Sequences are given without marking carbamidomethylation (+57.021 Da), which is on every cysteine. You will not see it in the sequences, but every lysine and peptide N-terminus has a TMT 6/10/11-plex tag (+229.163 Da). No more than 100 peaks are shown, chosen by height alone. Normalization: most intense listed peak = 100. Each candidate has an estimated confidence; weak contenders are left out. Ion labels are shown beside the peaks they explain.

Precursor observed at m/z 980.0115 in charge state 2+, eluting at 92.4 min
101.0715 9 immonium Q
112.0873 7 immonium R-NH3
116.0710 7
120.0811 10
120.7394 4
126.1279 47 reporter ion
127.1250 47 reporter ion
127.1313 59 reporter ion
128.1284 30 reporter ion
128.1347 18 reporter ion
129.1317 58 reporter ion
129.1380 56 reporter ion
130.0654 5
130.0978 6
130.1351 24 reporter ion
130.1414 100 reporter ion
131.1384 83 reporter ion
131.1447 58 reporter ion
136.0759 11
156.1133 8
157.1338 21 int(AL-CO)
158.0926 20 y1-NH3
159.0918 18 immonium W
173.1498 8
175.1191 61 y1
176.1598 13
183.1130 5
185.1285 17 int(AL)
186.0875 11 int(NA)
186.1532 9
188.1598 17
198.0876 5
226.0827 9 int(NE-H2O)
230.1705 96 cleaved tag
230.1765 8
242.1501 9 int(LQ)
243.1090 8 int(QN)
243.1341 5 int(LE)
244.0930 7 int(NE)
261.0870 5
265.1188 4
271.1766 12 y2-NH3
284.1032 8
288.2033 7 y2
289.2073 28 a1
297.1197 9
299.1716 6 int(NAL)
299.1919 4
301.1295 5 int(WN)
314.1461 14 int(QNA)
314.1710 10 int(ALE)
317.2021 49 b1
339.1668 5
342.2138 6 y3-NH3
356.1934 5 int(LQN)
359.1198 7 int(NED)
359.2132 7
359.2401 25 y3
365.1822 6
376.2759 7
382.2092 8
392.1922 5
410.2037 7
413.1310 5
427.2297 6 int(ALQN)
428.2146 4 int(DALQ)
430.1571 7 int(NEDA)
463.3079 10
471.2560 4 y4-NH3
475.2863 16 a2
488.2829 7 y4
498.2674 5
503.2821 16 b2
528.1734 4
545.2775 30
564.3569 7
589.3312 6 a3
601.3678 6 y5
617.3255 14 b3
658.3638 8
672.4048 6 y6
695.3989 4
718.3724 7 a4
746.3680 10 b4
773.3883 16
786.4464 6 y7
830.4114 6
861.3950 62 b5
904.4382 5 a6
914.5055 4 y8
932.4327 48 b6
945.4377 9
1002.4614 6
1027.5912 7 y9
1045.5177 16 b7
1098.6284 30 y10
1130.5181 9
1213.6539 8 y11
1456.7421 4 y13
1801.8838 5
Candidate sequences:
1. SWNEDALQNALEALR [firm, 99%]
Modifications: only the fixed ones
Molecular formula: C82[13C]4H136N23[15N]O28
Theoretical neutral mass: 1958.0060 Da
Protein match: Pipsqueak, isoform O (psq, A0A6M3Q7H0)
Organism: Drosophila melanogaster

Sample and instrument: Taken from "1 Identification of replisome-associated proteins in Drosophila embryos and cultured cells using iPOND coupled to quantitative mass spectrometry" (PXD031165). Organism(s): Drosophila melanogaster. iPOND (isolation of proteins on nascent DNA) coupled to TMT quantitative proteomics was used to identify replication fork-associated proteins in post-MZT Drosophila embryos and cultured S2 cells. EdU pulse-labelled samples were compared with thymidine chase controls across biological replicates multiplexed in one TMT experiment per system. Recorded for this sample: material: whole embryos; time: 3-5 h after egg laying (post-MZT); extract: iPOND streptavidin pull-down of EdU-labelled nascent chromatin; multiplexed conditions: EdU pulse and thymidine chase replicates. The protease here was trypsin. Method used for fragmentation: HCD.